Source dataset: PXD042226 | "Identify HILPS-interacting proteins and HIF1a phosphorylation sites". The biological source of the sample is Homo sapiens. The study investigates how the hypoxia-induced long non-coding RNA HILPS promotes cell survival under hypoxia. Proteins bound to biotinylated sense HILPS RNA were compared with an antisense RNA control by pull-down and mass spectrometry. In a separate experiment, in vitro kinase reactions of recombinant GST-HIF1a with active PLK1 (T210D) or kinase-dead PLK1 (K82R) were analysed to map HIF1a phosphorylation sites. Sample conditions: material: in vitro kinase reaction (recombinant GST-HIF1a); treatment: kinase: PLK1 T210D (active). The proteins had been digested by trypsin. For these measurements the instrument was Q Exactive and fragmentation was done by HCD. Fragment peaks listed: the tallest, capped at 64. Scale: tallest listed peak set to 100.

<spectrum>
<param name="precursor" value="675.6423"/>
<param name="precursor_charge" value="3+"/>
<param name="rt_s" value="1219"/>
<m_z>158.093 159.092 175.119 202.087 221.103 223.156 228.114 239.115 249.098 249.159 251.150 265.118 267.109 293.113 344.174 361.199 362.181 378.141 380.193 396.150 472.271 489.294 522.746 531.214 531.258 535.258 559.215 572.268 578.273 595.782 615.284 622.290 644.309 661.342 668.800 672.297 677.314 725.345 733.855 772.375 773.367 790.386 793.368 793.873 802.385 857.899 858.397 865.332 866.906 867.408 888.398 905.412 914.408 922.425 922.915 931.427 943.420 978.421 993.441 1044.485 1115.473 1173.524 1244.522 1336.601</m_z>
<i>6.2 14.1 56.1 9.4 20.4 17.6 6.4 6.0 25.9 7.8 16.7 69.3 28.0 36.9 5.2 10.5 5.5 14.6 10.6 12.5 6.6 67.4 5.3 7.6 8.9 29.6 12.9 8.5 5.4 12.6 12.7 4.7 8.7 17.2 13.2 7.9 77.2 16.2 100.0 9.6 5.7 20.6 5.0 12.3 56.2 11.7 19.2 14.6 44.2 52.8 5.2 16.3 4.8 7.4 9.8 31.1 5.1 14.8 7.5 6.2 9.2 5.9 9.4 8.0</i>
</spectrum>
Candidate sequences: {"YEEHLYERDEGDKWR": "99%"}
Modified residues: none
Elemental formula: C89H125N25O30
Theoretical neutral mass: 2023.9024 Da
Matched intensity: 87%
Cleavages seen: 13 of 14
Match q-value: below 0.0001
From protein: Glutathione S-transferase class-mu 26 kDa isozyme (P08515)
Organism: Schistosoma japonicum
Observed mass: 2023.905 Da
Annotation: 158.093: y1-NH3+ | 159.092: immonium W | 175.119: y1+ | 223.156: internal-HL-CO | 239.115: internal-EH-CO | 249.098: internal-EH-H2O | 251.150: internal-HL | 265.118: a2+ | 267.109: internal-EH | 293.113: b2+ | 344.174: y2-NH3+ | 361.199: y2+ | 362.181: internal-EHL-H2O | 378.141: internal-EEH-H2O | 380.193: internal-EHL | 396.150: internal-EEH | 472.271: y3-NH3+ | 489.294: y3+ | 522.746: y8-NH3++ | 531.258: y8++ | 535.258: y12+++ | 559.215: b4+ | 578.273: y13+++ | 595.782: y9++ | 644.309: y5-NH3+ | 661.342: y5+ | 668.800: y10-NH3++ | 672.297: b5+ | 677.314: y10++ | 725.345: y11-NH3++ | 733.855: y11++ | 772.375: y6-H2O+ | 790.386: y6+ | 793.873: y12-NH3++ | 802.385: y12++ | 857.899: y13-H2O++ | 858.397: y13-NH3++ | 866.906: y13++ | 867.408: y13++ 13C | 905.412: y7+ | 922.425: y14-H2O++ | 922.915: y14-NH3++ | 931.427: y14++ | 1044.485: y8-NH3+ | 1173.524: y9-NH3+ | 1336.601: y10-NH3+